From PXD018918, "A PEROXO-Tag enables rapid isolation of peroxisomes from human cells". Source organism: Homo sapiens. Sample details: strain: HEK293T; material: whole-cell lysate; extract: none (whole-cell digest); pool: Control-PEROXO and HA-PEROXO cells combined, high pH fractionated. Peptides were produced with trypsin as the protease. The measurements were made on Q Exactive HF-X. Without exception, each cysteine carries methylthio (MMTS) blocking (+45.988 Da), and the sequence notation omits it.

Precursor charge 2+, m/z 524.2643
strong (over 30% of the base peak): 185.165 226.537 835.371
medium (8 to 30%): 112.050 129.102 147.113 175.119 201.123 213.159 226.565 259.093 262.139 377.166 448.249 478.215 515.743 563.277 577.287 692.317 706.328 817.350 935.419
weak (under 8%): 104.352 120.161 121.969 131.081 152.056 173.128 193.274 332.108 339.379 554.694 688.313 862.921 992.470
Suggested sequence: LVEEVTDDK
Reliability: near certain
Modifications: none; Chemical formula: C44H74N10O19; Calculated monoisotopic mass: 1046.5132 Da; Mass error: +0.8 ppm; Share of listed intensity explained: 62%; Species: Homo sapiens; Residues the ladder does not order: L1-V2
Fragment assignments: y_1-H2O at 129.102 | y_1 at 147.113 | int(VT-CO) at 173.128 | a_2 at 185.165 | int(VT) at 201.123 | b_2 at 213.159 | int(EE) at 259.093 | y_2 at 262.139 | int(TDD) at 332.108 | y_3 at 377.166 | y_4 at 478.215 | parent-NH3^2+ at 515.743 | y_5 at 577.287 | y_6-H2O at 688.313 | y_6 at 706.328 | y_7-H2O at 817.350 | y_7 at 835.371